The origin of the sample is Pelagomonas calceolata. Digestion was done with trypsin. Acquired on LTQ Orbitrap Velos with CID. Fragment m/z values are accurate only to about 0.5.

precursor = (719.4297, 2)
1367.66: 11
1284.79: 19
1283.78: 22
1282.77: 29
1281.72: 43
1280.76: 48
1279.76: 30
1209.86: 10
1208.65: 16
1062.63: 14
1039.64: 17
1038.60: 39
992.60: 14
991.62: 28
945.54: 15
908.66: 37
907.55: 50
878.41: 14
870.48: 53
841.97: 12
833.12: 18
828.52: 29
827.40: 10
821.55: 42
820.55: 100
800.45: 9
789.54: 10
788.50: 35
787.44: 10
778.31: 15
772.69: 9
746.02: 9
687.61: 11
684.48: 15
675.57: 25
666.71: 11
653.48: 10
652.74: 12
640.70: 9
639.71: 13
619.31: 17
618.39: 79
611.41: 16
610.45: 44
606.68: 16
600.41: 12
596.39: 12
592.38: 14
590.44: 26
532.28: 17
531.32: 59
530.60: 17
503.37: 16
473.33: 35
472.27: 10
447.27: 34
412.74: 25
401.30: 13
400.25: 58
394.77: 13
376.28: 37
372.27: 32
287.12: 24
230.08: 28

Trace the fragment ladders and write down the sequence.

For the precursor at m/z 719.4297 in charge state 2+, the neutral mass is 1436.845 Da.

Beginning at water plus a proton (19.018), read the y ions from the C-terminus:
y1 376.28: +357.26 = K(+229.16)
y2 447.27: +70.99 = A
y3 610.45: +163.18 = Y
y5 820.55: +210.10 = possibly L/I + P
y6 907.55: +87.00 = S
y7 1038.60: +131.05 = M
Step from the last y ion to MH+: 399.25 = possibly A + V, or G + L/I, after taking off the terminal +229.16

The b-ion series, read from the N-terminus, with a start of 1.007 (one proton):
b1 287.12: +286.11 = G with the terminal +229.16
b2 400.25: +113.13 = L/I
b3 531.32: +131.07 = M
b4 618.39: +87.07 = S
b6 828.52: +210.13 = possibly L/I + P
b7 991.62: +163.10 = Y
b8 1062.63: +71.01 = A
From the last b ion up to MH+ less water: 357.21 = K(+229.16)

What the steps support is (tmt)-GLMS[gap 210.13]YAK(tmt); they leave the rest open. I and L are not distinguished.

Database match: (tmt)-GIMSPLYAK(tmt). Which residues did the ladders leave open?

PL weighs 210.137, for the gap of 210.13.
The whole peptide comes to 1436.847 Da, against 1436.845 measured.

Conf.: very strong
Peak assignments:
820.55  y5
618.39  b4
531.32  b3
400.25  b2
907.55  y6
610.45  y3
821.55  y5 13C
1038.60  y7
376.28  y1
908.66  y6 13C
447.27  y2
372.27  a2
828.52  b6
991.62  b7
287.12  b1
619.31  b4 13C
532.28  b3 13C
1039.64  y7 13C
503.37  a3
611.41  y3 13C
1062.63  b8
992.60  b7 13C
592.38  y3-18
401.30  b2 13C
600.41  b4-18